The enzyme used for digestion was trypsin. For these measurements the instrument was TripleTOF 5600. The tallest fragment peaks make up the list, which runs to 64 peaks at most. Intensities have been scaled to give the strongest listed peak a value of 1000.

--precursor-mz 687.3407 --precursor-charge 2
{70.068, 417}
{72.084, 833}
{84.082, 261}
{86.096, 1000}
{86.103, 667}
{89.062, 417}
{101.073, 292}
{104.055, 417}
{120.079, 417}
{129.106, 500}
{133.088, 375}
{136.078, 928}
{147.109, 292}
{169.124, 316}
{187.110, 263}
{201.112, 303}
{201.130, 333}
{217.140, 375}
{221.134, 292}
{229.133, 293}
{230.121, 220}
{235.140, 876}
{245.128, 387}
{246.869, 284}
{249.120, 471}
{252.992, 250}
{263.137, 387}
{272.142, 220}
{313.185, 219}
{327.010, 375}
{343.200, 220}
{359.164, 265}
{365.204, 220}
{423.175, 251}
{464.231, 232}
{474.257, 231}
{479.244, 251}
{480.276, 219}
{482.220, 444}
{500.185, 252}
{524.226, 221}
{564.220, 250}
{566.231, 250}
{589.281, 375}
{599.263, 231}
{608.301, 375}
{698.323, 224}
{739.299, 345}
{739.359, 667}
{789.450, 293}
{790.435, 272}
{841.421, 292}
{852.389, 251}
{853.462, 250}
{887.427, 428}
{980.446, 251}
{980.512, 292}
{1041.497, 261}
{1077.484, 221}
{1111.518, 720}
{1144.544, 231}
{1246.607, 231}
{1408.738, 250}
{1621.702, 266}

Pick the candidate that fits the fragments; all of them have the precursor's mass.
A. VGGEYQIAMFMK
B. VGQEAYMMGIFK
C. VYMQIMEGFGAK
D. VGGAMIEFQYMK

The answer is C, VYMQIMEGFGAK.

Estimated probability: 99%
Annotation:
| m/z | ion |
|---|---|
| 84.082 | imm(K-17) |
| 86.096 | imm(L/I) |
| 101.073 | imm(Q) |
| 104.055 | imm(M) |
| 120.079 | imm(F) |
| 136.078 | imm(Y) |
| 147.109 | y1 |
| 201.130 | y2-17 |
| 235.140 | a2 |
| 245.128 | b2-18 |
| 263.137 | b2 |
| 479.244 | y5 |
| 482.220 | y9-17^2+ |
| 608.301 | y6 |
| 739.359 | y7 |
| 852.389 | y8 |
| 980.512 | y9 |
| 1111.518 | y10 |